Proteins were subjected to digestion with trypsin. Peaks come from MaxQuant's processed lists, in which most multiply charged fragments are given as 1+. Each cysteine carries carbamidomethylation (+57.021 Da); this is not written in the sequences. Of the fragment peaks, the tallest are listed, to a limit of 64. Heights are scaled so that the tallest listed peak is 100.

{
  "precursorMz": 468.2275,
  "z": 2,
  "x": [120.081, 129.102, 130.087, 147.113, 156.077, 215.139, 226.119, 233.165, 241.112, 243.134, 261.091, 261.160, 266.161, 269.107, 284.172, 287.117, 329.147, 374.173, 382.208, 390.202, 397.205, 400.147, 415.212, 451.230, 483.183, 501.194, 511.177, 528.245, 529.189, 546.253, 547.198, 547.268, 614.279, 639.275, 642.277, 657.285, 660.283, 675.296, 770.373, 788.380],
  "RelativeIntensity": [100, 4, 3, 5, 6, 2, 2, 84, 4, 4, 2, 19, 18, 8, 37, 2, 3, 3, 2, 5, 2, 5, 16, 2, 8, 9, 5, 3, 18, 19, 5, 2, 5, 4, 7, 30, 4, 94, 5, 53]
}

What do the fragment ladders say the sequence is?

Precursor m/z 468.2275, charge 2+, neutral mass 934.440 Da.

y ladder from the C-terminus, baseline water + proton = 19.018:
y1 147.113: +128.095 = K
y2 284.172: +137.059 = H
y3 415.212: +131.040 = M
y4 546.253: +131.041 = M
y5 675.296: +129.043 = E
y6 788.380: +113.084 = L/I
Gap from the last y ion to MH+: 147.07 = F

b-ion series, N-terminus onward, starting at 1.007 (a proton):
b2 261.160: +260.153 = possibly F + L/I
b3 390.202: +129.042 = E

Result: FLEMMHK, 934.440 Da (calculated). These steps cannot tell L from I.

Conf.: 99%
Annotation:
120.08: imm F
675.30: y5
233.17: a2
788.38: y6
284.17: y2
657.29: y5-H2O
546.25: y4
261.16: b2
529.19: internal-EMMH
266.16: y2-H2O
415.21: y3
269.11: internal-MH
400.15: internal-MMH
390.20: b3
147.11: y1
770.37: y6-H2O
243.13: internal-LE
129.10: y1-H2O
241.11: internal-MH-CO
374.17: internal-LEM
329.15: y5-H2O^2
130.09: y1-NH3
528.25: y4-H2O
261.09: internal-EM
215.14: internal-LE-CO
397.21: y3-H2O